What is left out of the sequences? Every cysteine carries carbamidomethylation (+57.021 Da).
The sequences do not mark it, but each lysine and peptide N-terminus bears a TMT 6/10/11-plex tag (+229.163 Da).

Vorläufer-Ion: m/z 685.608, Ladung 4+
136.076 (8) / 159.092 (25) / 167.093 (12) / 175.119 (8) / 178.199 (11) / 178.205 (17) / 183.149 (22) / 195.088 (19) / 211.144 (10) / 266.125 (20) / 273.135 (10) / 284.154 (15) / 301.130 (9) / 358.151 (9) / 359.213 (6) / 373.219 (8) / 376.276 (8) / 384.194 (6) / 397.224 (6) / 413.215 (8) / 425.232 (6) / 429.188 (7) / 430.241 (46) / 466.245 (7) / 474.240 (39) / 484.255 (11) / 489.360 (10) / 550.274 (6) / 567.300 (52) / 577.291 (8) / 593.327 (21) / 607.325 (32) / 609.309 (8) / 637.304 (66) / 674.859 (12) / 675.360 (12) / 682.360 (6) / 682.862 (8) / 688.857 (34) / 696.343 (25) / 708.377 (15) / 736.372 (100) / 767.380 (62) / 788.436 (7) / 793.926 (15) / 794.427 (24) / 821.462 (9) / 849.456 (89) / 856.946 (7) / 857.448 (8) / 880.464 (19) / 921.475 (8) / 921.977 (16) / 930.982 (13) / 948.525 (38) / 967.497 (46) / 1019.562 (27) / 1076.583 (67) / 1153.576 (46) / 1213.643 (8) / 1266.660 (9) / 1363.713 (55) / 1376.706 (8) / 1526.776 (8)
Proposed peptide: EDYVLVAGHYPIWSIAEHGPTR
Confidence in the match: 99%
Mods: only the fixed ones
Molecular formula: C124[13C]4H188N31[15N]O35
Intensity explained: 90%
Bond coverage: 20 of 21
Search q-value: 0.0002
Protein: Tartrate-resistant acid phosphatase type 5 (Acp5, Q05117)
Species: Mus musculus
Order taken from the database: P20-T21
Annotation: immonium Y at 136.076; immonium W at 159.092; int. GH-CO at 167.093; y1+ at 175.119; int. PI-CO at 183.149; int. GH at 195.088; int. PI at 211.144; int. AGH at 266.125; int. HY-CO at 273.135; y5++ at 284.154; int. HY at 301.130; int. GHY at 358.151; b1+ at 359.213; y3+ at 373.219; y7++ at 384.194; int. PIW at 397.224; y4-NH3+ at 413.215; int. AGHY at 429.188; y4+ at 430.241; b2+ at 474.240; y9++ at 484.255; y5-NH3+ at 550.274; y5+ at 567.300; y10++ at 577.291; b9++ at 607.325; a3+ at 609.309; b3+ at 637.304; y12++ at 682.360; y12++ isotope at 682.862; b10++ at 688.857; y6+ at 696.343; a4+ at 708.377; b4+ at 736.372; y7+ at 767.380; b12++ at 793.926; b12++ isotope at 794.427; a5+ at 821.462; b5+ at 849.456; y8+ at 880.464; b14-H2O++ at 921.475; b14-H2O++ isotope at 921.977; b6+ at 948.525; y9+ at 967.497; b7+ at 1019.562; b8+ at 1076.583; y10+ at 1153.576; b9+ at 1213.643; y11+ at 1266.660; y12+ at 1363.713; b10+ at 1376.706; y13+ at 1526.776

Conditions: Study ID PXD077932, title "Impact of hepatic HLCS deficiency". Organism(s): Mus musculus. Recorded for this sample: run type: fraction series; material: liver; genotype: Hlcs floxed; time: 24 h fasted; tmt mix: eGFP-injected control and iCre-injected Hlcs liver knockout; fraction: 5. Digestion of the proteins employed trypsin. Mass spectrometer: Orbitrap Fusion Lumos. Fragmentation method: HCD.